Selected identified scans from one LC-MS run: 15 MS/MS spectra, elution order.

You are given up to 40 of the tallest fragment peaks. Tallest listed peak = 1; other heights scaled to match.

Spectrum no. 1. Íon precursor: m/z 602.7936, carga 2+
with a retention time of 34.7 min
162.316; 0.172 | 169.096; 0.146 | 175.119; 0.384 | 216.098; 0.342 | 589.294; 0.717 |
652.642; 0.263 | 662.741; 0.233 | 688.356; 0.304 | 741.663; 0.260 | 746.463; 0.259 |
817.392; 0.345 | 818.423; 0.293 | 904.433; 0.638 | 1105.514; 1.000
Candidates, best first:
- VGGSSEVEVGER, probability 0.99
Chemical formula: C48H81N15O21
Intensity explained: 63%
Bond coverage: 6 of 11
Fragment ions: 175.119 [y1] | 589.294 [y5] | 688.356 [y6] | 817.392 [y7] | 904.433 [y8] | 1105.514 [y11]

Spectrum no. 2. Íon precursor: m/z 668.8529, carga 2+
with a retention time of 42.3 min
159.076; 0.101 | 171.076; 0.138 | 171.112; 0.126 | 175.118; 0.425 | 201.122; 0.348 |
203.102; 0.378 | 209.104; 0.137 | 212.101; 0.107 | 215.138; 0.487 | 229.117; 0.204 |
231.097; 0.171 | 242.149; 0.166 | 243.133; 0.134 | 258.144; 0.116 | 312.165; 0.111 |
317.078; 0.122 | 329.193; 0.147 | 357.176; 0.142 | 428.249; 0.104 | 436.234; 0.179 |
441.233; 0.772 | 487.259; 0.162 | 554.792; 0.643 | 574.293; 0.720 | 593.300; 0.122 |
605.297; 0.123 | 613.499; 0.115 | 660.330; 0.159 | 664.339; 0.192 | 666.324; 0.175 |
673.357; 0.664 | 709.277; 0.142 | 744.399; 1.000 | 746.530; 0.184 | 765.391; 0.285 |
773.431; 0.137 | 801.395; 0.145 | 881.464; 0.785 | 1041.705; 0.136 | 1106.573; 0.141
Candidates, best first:
- LDAGVHAVSGTPGR, probability 0.99
Chemical formula: C56H93N19O19
Intensity explained: 66%
Bond coverage: 9 of 13
Fragment ions: 159.076 [int(GT)] | 171.112 [int(AV)] | 175.118 [y1] | 201.122 [a2] | 209.104 [int(HA)] | 229.117 [b2] | 258.144 [int(AVS)] | 312.165 [y3-NH3] | 329.193 [y3] | 357.176 [b4] | 441.233 [y9++] | 487.259 [y5] | 554.792 [y12++] | 574.293 [y6] | 593.300 [b6] | 660.330 [p-NH3++] | 664.339 [b7] | 673.357 [y7] | 744.399 [y8] | 881.464 [y9]

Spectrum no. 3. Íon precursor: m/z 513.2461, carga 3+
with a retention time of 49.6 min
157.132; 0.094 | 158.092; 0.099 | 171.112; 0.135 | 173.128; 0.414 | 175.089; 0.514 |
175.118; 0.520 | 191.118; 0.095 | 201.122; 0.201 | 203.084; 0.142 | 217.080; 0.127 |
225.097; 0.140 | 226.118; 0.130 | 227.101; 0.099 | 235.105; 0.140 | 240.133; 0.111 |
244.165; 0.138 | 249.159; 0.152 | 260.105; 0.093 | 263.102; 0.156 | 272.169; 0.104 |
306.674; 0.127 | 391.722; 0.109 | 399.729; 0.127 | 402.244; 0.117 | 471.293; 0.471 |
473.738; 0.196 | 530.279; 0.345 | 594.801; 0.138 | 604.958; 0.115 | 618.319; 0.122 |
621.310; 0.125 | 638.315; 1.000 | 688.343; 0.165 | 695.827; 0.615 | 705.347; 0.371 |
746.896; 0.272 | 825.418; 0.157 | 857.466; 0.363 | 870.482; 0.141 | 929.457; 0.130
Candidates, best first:
- FDSELSGDREVQR, probability 0.99
Chemical formula: C63H100N20O25
Intensity explained: 38%
Bond coverage: 7 of 12
Fragment ions: 158.092 [y1-NH3] | 175.118 [y1] | 235.105 [a2] | 263.102 [b2] | 402.244 [y3] | 473.738 [y8++] | 530.279 [y9++] | 594.801 [y10++] | 638.315 [y11++] | 695.827 [y12++]

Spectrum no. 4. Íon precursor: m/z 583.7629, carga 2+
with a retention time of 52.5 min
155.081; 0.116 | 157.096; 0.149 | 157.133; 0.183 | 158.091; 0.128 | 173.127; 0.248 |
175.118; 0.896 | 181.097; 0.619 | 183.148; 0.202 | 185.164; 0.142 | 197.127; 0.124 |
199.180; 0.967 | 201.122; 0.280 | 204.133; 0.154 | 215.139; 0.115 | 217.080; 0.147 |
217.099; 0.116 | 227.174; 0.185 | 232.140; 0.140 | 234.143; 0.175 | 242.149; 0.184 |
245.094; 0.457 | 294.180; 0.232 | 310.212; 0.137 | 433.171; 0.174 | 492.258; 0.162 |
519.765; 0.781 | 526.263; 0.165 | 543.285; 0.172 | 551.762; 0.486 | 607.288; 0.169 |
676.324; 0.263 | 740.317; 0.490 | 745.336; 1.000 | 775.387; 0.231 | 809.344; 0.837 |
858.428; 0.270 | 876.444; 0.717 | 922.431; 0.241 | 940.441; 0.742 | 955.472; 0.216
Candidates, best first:
- M(ox)PISDDLM(ox)GR, probability 0.99
Chemical formula: C46H79N13O18S2
Intensity explained: 39%
Bond coverage: 6 of 9
Fragment ions: 158.091 [y1-NH3] | 175.118 [y1] | 181.097 [b2-CH4SO] | 217.099 [a2] | 232.140 [y2] | 245.094 [b2] | 294.180 [b3-CH4SO] | 433.171 [int(DLM(ox)G)] | 492.258 [y4] | 543.285 [y5-CH4SO] | 551.762 [p-CH4SO++] | 607.288 [y5] | 809.344 [y7] | 858.428 [y8-CH4SO] | 922.431 [y8]

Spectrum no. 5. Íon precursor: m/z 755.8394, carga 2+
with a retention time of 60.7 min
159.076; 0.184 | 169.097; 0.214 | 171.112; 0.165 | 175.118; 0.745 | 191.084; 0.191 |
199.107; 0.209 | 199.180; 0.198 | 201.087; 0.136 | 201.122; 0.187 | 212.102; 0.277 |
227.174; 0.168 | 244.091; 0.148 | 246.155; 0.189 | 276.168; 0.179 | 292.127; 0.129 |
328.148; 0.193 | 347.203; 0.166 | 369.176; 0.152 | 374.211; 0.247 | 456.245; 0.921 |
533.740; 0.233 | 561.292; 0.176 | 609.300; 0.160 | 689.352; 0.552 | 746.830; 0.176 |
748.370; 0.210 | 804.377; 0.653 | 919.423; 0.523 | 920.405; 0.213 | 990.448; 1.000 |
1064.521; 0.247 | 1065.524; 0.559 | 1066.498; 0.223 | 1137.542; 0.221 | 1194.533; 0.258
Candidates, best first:
- ASASGFADDGAVDATR, probability 0.99
Chemical formula: C61H95N19O26
Intensity explained: 51%
Bond coverage: 10 of 15
Fragment ions: 159.076 [b2] | 171.112 [int(AV)] | 175.118 [y1] | 212.102 [b3-H2O] | 244.091 [int(DGA)] | 276.168 [y2] | 292.127 [int(SGF)] | 347.203 [y3] | 561.292 [y5] | 689.352 [y7] | 746.830 [p-H2O++] | 804.377 [y8] | 919.423 [y9] | 990.448 [y10] | 1194.533 [y12]

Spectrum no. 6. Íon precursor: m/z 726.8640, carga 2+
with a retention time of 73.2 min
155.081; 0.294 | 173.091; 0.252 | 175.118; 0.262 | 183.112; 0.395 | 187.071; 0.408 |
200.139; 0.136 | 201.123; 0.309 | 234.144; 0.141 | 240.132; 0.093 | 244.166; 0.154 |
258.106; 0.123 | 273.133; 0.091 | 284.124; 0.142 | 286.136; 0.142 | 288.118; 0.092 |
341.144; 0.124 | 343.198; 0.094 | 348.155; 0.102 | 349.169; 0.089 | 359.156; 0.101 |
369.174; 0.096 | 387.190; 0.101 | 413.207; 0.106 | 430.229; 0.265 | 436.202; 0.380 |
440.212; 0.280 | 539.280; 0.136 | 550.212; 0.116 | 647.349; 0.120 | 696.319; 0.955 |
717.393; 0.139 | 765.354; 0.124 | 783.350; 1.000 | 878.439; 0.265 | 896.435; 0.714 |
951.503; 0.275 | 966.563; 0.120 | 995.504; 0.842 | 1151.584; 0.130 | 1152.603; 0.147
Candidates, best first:
- ATEGVVISPYSDSK, probability 0.99
Chemical formula: C63H101N15O24
Intensity explained: 72%
Bond coverage: 10 of 13
Fragment ions: 155.081 [b2-H2O] | 173.091 [b2] | 183.112 [int(IS-H2O)] | 187.071 [int(EG)] | 201.123 [int(IS)] | 234.144 [y2] | 284.124 [b3-H2O] | 288.118 [int(TEG)] | 341.144 [b4-H2O] | 348.155 [int(SPY)] | 349.169 [y3] | 359.156 [b4] | 387.190 [int(TEGV)] | 436.202 [y4] | 440.212 [b5-H2O] | 539.280 [b6-H2O] | 550.212 [int(PYSDS)] | 696.319 [y6] | 783.350 [y7] | 896.435 [y8] | 995.504 [y9] | 1151.584 [y11]

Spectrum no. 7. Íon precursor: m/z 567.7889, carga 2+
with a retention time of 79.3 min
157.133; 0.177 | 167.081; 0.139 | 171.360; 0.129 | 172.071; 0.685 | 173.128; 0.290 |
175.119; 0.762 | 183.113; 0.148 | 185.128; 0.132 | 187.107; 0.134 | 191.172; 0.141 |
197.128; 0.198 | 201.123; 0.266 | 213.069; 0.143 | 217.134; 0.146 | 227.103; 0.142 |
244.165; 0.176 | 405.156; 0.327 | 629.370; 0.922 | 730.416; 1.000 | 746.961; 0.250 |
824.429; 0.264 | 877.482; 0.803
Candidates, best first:
- C(cam)PFTGNVAIR, probability 0.90
Chemical formula: C49H79N15O14S
Intensity explained: 65%
Bond coverage: 4 of 9
Fragment ions: 157.133 [int(AI-CO)] | 172.071 [int(GN)] | 175.119 [y1] | 185.128 [int(AI)] | 405.156 [b3] | 629.370 [y6] | 730.416 [y7] | 877.482 [y8]

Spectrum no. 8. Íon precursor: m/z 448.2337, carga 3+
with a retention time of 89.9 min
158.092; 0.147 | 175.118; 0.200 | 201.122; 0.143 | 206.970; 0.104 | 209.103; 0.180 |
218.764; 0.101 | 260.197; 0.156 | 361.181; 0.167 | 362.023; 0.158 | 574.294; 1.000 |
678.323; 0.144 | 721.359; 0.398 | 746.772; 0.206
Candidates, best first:
- AHGGLSVFGGVGER, probability 0.90
Chemical formula: C58H91N19O18
Intensity explained: 72%
Bond coverage: 5 of 13
Fragment ions: 158.092 [y1-NH3] | 175.118 [y1] | 201.122 [int(LS)] | 209.103 [b2] | 361.181 [y3] | 574.294 [y6] | 721.359 [y7]

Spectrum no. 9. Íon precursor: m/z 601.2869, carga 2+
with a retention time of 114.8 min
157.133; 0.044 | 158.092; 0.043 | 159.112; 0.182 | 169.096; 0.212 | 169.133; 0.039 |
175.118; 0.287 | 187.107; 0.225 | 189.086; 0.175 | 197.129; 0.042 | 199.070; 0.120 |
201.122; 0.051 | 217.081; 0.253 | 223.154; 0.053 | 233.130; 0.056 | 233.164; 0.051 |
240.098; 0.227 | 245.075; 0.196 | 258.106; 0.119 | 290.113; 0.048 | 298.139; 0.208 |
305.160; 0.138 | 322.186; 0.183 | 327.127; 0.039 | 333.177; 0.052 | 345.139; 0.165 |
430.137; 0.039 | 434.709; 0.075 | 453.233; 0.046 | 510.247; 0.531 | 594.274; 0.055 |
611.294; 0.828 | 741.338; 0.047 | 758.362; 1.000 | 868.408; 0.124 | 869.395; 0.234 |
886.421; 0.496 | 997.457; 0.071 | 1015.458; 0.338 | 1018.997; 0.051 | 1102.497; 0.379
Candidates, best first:
- VSEQFTGMFR, probability 0.99
Chemical formula: C53H80N14O16S
Intensity explained: 89%
Bond coverage: 8 of 9
Fragment ions: 158.092 [y1-NH3] | 159.112 [a2] | 169.096 [b2-H2O] | 175.118 [y1] | 187.107 [b2] | 189.086 [int(SE-CO)] | 199.070 [int(SE-H2O)] | 217.081 [int(SE)] | 240.098 [int(EQ-H2O)] | 258.106 [int(EQ)] | 298.139 [b3-H2O] | 305.160 [y2-NH3] | 322.186 [y2] | 327.127 [int(SEQ-H2O)] | 345.139 [int(SEQ)] | 434.709 [y7-H2O++] | 510.247 [y4] | 611.294 [y5] | 741.338 [y6-NH3] | 758.362 [y6] | 868.408 [y7-H2O] | 869.395 [y7-NH3] | 886.421 [y7] | 997.457 [y8-H2O] | 1015.458 [y8] | 1102.497 [y9]

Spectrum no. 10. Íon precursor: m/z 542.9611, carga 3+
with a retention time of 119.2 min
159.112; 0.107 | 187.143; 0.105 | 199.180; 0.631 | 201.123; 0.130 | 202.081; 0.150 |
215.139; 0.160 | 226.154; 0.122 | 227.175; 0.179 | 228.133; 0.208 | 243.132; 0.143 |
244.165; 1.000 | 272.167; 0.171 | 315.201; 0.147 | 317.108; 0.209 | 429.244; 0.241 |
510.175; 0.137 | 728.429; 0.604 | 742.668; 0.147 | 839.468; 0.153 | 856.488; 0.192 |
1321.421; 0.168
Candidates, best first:
- IINSDEVQSVLNAPK, probability 0.90
Chemical formula: C70H119N19O25
Intensity explained: 75%
Bond coverage: 6 of 14
Fragment ions: 199.180 [a2] | 202.081 [int(NS)] | 226.154 [y2-H2O] | 227.175 [b2] | 228.133 [int(IN)] | 244.165 [y2] | 315.201 [y3] | 317.108 [int(NSD)] | 429.244 [y4] | 728.429 [y7] | 839.468 [y8-NH3] | 856.488 [y8]

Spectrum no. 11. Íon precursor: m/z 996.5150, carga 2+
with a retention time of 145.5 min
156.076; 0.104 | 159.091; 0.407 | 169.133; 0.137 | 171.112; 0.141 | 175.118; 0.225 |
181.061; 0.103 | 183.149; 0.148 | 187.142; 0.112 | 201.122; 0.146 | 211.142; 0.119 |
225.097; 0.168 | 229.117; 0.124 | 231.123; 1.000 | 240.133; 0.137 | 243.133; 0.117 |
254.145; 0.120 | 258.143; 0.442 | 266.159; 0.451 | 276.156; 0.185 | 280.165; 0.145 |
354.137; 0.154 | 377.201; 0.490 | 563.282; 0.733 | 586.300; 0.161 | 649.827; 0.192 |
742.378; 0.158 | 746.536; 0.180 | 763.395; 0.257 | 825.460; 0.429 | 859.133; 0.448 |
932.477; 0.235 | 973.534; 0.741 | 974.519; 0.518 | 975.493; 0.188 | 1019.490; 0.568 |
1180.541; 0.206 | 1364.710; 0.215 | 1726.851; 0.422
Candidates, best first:
- KHSEFINYPISLWTEK, probability 0.99
Chemical formula: C94H138N22O26
Intensity explained: 56%
Bond coverage: 8 of 15
Fragment ions: 159.091 [W immonium] | 183.149 [int(PI-CO)] | 201.122 [int(IS)] | 211.142 [int(PI)] | 225.097 [int(HS)] | 258.143 [y2-H2O] | 266.159 [b2] | 276.156 [y2] | 354.137 [int(HSE)] | 377.201 [y3] | 563.282 [y4] | 649.827 [b11-H2O++] | 742.378 [b6] | 763.395 [y6] | 932.477 [y15++] | 973.534 [y8] | 1019.490 [b8] | 1726.851 [y14]

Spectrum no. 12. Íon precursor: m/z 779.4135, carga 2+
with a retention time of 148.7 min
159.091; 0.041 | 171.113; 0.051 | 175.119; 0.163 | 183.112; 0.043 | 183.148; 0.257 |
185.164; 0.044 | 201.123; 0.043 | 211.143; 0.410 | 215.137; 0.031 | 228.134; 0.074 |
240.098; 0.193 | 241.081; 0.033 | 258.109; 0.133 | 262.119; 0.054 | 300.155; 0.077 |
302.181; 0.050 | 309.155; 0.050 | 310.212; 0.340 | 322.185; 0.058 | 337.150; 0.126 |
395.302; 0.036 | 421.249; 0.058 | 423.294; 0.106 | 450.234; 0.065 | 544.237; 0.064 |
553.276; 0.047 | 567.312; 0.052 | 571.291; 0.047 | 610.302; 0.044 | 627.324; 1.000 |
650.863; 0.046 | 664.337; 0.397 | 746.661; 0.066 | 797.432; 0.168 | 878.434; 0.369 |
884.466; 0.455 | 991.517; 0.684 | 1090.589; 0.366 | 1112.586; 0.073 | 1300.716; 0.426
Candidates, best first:
- EQPLVLVDGGEVFR, probability 0.99
Chemical formula: C70H112N18O22
Intensity explained: 63%
Bond coverage: 8 of 13
Fragment ions: 175.119 [y1] | 183.148 [int(PL-CO)] | 211.143 [int(PL)] | 240.098 [b2-H2O] | 241.081 [b2-NH3] | 258.109 [b2] | 310.212 [int(PLV)] | 322.185 [y2] | 337.150 [b3-H2O] | 421.249 [y3] | 423.294 [int(PLVL)] | 450.234 [b4-H2O] | 567.312 [b5] | 650.863 [y12++] | 664.337 [y6] | 878.434 [y8] | 991.517 [y9] | 1090.589 [y10] | 1300.716 [y12]

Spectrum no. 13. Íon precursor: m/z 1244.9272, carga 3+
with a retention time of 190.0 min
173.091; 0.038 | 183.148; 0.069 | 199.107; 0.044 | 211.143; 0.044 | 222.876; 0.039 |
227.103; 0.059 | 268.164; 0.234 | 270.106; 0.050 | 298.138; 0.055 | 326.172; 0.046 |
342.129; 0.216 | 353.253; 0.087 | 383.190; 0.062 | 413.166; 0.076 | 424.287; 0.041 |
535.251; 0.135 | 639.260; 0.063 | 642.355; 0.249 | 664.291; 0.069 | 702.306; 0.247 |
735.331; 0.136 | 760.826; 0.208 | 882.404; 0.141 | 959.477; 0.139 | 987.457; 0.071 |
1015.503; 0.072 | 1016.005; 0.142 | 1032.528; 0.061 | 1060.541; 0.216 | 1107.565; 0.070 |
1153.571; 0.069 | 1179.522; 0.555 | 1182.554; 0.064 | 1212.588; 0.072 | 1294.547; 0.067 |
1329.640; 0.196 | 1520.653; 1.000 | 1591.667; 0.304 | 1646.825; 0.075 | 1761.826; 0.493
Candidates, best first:
- AETALRPGYTPGDLGFDPLGLAPEDPAEFAEMQEK, probability 0.90
Chemical formula: C166H250N40O56S
Intensity explained: 83%
Bond coverage: 14 of 34
Fragment ions: 173.091 [a2] | 183.148 [int(PL-CO)] | 199.107 [int(TP)] | 211.143 [int(PL)] | 227.103 [int(PE)] | 268.164 [int(PLG)] | 270.106 [int(PGD)] | 298.138 [int(APE)] | 326.172 [int(DPL)] | 342.129 [int(PED)] | 383.190 [int(PGDL)] | 413.166 [int(APED)] | 535.251 [y4] | 639.260 [y11-NH3++] | 642.355 [b6] | 664.291 [y5] | 735.331 [y6] | 760.826 [y13++] | 882.404 [y7] | 959.477 [b9] | 1060.541 [b10] | 1179.522 [y10] | 1294.547 [y11] | 1329.640 [b13] | 1520.653 [y13] | 1591.667 [y14] | 1646.825 [b16] | 1761.826 [b17]

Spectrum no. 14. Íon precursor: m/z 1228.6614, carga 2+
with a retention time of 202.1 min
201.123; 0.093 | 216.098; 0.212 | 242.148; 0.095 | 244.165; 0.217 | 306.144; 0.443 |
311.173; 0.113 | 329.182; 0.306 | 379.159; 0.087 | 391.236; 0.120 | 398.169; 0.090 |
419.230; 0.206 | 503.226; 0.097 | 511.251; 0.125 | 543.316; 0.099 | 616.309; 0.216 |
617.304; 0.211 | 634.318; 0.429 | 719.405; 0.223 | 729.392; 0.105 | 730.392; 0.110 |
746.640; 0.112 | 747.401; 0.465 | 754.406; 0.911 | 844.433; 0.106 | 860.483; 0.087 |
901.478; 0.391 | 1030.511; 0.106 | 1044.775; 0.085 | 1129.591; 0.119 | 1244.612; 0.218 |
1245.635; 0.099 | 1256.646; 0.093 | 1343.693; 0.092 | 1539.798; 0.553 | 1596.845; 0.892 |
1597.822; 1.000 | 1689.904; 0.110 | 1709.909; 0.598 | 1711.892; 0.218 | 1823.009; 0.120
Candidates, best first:
- TGFISQIIGPVVDVEFPNGELPK, probability 0.99
Chemical formula: C114H178N26O34
Intensity explained: 80%
Bond coverage: 14 of 22
Fragment ions: 201.123 [int(IS)] | 216.098 [int(SQ)] | 242.148 [int(QI)] | 244.165 [y2] | 306.144 [b3] | 311.173 [int(ISQ-H2O)] | 329.182 [int(ISQ)] | 391.236 [a4] | 398.169 [int(PNGE)] | 419.230 [b4] | 511.251 [int(PNGEL)] | 543.316 [y5] | 616.309 [b6-H2O] | 617.304 [b6-NH3] | 634.318 [b6] | 719.405 [a7] | 729.392 [b7-H2O] | 730.392 [b7-NH3] | 747.401 [b7] | 754.406 [y7] | 860.483 [b8] | 901.478 [y8] | 1030.511 [y9] | 1129.591 [y10] | 1244.612 [y11] | 1343.693 [y12] | 1539.798 [y14] | 1596.845 [y15] | 1709.909 [y16] | 1823.009 [y17]

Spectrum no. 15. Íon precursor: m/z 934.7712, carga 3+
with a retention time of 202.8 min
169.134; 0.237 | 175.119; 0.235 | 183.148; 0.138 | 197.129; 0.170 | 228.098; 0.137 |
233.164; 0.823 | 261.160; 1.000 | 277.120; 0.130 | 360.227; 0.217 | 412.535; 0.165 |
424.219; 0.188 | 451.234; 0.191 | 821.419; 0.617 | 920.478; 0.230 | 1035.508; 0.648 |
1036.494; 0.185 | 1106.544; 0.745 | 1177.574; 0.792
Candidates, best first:
- LFVPATC(cam)DASSNFGSAAADVEQLFER, probability 0.90
Chemical formula: C122H184N32O42S
Intensity explained: 88%
Bond coverage: 9 of 25
Fragment ions: 169.134 [int(VP-CO)] | 175.119 [y1] | 197.129 [int(VP)] | 233.164 [a2] | 261.160 [b2] | 277.120 [int(FE)] | 360.227 [b3] | 451.234 [y3] | 821.419 [y6] | 920.478 [y7] | 1035.508 [y8] | 1106.544 [y9] | 1177.574 [y10]

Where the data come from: Recorded for this sample: organism: marine phytoplankton community (marine metagenome); material: seawater particulate biomass on GFF filter; setting: coastal Antarctic surface ocean, shipboard incubation. The protease used was trypsin. Data were collected on Orbitrap Fusion.